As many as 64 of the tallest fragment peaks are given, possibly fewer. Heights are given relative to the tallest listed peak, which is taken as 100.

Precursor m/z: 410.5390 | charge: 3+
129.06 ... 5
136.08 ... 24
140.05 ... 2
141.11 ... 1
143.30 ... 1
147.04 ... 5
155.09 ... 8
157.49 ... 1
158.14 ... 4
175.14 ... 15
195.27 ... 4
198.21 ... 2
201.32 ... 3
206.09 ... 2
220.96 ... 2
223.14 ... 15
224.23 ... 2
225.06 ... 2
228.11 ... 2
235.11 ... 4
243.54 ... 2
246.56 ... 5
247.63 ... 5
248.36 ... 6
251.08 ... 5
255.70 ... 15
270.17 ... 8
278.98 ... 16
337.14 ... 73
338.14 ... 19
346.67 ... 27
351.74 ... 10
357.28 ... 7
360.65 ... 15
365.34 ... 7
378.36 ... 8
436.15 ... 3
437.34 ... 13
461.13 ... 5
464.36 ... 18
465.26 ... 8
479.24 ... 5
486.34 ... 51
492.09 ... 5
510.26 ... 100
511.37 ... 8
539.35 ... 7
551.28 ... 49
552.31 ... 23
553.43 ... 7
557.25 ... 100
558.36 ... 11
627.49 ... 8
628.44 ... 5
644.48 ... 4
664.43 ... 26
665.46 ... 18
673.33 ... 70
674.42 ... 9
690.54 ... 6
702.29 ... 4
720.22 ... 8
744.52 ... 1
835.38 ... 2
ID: KVEEAYN[Deamidated]FTK, 0.99
Modified residues: deamidation on N7 | Bond coverage: 9 of 9 | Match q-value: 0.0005 | Protein's organism: Bacillus subtilis | Neutral mass: 1228.595 Da | Order not fixed by the main ion series: none
Peak labels:
b5: 557.25
y4: 510.26
y5^2: 337.14
y5: 673.33
b4: 486.34
y9^2: 551.28
immonium Y: 136.08
b5^2: 278.98
b6^2: 360.65
y4^2: 255.70
y7^2: 437.34
b5+i: 558.36
b6-H2O^2: 351.74
y5+i: 674.42
y4+i: 511.37
b5-H2O^2: 270.17
b6: 720.22
b3: 357.28
y2: 248.36
y1-H2O: 129.06
y1: 147.04
b2: 228.11
b7: 835.38

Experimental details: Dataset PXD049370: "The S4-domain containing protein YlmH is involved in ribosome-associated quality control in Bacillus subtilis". The sample was taken from Bacillus subtilis subsp. subtilis str. 168. Conditions of this sample: strain: 168; material: cells; medium: LB; extract: anti-FLAG affinity pull-down, in-gel tryptic digest. Peptides were produced with trypsin as the protease. Instrument for these spectra: Q Exactive Plus. MS2 resolution: low (0.5 m/z tolerance).